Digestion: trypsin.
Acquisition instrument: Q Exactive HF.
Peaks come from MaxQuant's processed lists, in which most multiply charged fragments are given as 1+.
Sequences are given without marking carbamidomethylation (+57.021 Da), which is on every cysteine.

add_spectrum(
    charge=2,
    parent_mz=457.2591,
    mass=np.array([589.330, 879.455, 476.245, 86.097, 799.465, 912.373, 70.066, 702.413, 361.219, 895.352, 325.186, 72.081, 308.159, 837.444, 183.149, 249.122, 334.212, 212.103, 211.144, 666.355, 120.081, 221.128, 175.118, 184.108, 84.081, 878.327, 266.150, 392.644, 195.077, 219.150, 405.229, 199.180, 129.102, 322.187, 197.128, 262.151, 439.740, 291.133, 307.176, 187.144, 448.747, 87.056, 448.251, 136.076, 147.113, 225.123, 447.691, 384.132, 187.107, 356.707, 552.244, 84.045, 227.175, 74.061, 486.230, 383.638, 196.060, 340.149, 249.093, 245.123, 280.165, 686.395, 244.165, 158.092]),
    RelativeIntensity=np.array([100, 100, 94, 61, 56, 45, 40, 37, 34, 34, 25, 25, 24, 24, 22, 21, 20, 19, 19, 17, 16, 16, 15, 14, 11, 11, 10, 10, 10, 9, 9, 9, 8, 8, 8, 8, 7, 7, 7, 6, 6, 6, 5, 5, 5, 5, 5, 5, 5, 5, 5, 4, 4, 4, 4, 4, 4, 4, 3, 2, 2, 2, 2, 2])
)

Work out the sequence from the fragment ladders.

Precursor m/z 457.2591, charge 2+, neutral mass 912.504 Da.

y ions: C-terminus first, starting mass water plus a proton (19.018):
y1 175.118: +156.100 = R
y2 262.151: +87.033 = S
y3 361.219: +99.068 = V
y4 476.245: +115.026 = D
y5 589.330: +113.085 = L/I
y6 702.413: +113.083 = L/I
y7 799.465: +97.052 = P
The whole peptide (MH+) lies 114.05 above the last y ion, matching N

Stepping through the b ions from the N-terminus, beginning from a proton (1.007):
b2 212.103: +211.096 = tentatively N + P, order unknown
b3 325.186: +113.083 = L/I

Matched peptide: NPLIDVSR. Calculated mass: 912.503 Da. Caveat: nothing in these steps tells L from I.

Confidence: high
Matched peaks: immonium P = 70.066; immonium V = 72.081; immonium L/I = 86.097; a1 = 87.056; y1-NH3 = 158.092; y1 = 175.118; internal PL-CO = 183.149; a2 = 184.108; internal VS = 187.107; b2-NH3 = 195.077; internal LI-CO = 199.180; internal PL = 211.144; b2 = 212.103; internal LI = 227.175; y2-NH3 = 245.123; y2 = 262.151; b3-H2O = 307.176; b3-NH3 = 308.159; b3 = 325.186; y3 = 361.219; p-H2O(2+) = 448.251; p-NH3(2+) = 448.747; y4 = 476.245; y5 = 589.330; y6 = 702.413; y7 = 799.465